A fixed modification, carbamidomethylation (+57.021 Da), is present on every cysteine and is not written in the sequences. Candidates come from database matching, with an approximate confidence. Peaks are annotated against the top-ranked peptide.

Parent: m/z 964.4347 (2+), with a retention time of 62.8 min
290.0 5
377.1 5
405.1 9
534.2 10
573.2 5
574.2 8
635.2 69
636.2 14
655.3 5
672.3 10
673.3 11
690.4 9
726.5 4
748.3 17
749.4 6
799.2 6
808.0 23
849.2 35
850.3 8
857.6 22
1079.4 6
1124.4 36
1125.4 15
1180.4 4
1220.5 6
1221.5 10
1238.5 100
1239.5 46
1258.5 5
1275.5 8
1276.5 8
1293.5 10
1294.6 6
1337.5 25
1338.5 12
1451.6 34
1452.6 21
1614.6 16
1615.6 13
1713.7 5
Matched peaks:
| m/z | ion |
|---|---|
| 290.0 | y2 |
| 405.1 | y3 |
| 534.2 | y4 |
| 573.2 | b5-H2O |
| 574.2 | b5-NH3 |
| 635.2 | y5 |
| 636.2 | y5 iso1 |
| 672.3 | b6-H2O |
| 673.3 | b6-NH3 |
| 690.4 | b6 |
| 726.5 | y12^2 |
| 748.3 | y6 |
| 749.4 | y6 iso1 |
| 808.0 | y13^2 |
| 849.2 | y7 |
| 850.3 | y7 iso1 |
| 857.6 | y14^2 |
| 1079.4 | b9 |
| 1124.4 | y9 |
| 1125.4 | y9 iso1 |
| 1180.4 | b10 |
| 1220.5 | y10-H2O |
| 1221.5 | y10-NH3 |
| 1238.5 | y10 |
| 1239.5 | y10 iso1 |
| 1275.5 | b11-H2O |
| 1293.5 | b11 |
| 1294.6 | b11 iso1 |
| 1337.5 | y11 |
| 1338.5 | y11 iso1 |
| 1451.6 | y12 |
| 1452.6 | y12 iso1 |
| 1614.6 | y13 |
| 1615.6 | y13 iso1 |
| 1713.7 | y14 |
Candidate peptides:
* TIVYNVNCDTITEDDR - 0.99
Molecular formula: C79H126N22O32S | Error: -4.2 ppm | Share of listed intensity explained: 96% | Backbone bonds with an ion: 12 of 15

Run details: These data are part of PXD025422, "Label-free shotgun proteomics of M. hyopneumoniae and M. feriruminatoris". Organisms in this study: Mesomycoplasma hyopneumoniae 232 and Mycoplasma feriruminatoris. Recorded for this sample: strain: 232; material: cells; medium: Hayflick medium without glucose with 0.5% sodium pyruvate; time: 48 h growth. The digest was prepared with trypsin. MS2 spectra: CID, acquired on LTQ Orbitrap Velos. Fragment tolerance: 0.5 m/z.